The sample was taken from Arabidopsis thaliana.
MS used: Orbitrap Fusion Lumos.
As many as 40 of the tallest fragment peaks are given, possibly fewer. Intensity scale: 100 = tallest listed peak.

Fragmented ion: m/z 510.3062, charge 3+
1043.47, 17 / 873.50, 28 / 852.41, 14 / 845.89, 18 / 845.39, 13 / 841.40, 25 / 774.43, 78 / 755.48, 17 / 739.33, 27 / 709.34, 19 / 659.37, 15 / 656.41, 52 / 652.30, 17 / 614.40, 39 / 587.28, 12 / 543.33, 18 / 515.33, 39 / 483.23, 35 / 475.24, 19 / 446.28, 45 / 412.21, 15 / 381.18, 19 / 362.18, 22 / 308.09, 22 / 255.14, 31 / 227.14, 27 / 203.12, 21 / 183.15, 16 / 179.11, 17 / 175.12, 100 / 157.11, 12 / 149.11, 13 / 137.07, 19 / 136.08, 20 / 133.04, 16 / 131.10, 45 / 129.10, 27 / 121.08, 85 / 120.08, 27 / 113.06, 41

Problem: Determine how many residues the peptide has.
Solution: Peptide length = 13 residues.

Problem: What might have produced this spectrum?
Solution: KAFVPIVC[Carbamidomethyl]VNLLR (confidence 99%)

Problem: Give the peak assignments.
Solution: immonium F at 120.08; immonium C(cam) at 133.04; y1-H2O at 157.11; b4 at 446.28; y4 at 515.33; b5 at 543.33; y5 at 614.40; b6 at 656.41; b7 at 755.48; y6 at 774.43; y7 at 873.50

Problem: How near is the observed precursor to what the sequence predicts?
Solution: Error +0.5 ppm vs. calculated m/z 510.3059.

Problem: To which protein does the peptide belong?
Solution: Probable phosphoinositide phosphatase SAC9 (SAC9, Q7XZU0), residues 336 to 348.

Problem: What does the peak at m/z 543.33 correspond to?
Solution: The ion b5 gives the peak at m/z 543.33; it corresponds to the first 5 residues (KAFVP), charge 1+.

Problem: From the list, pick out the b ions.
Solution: b4, b5, b6 and b7.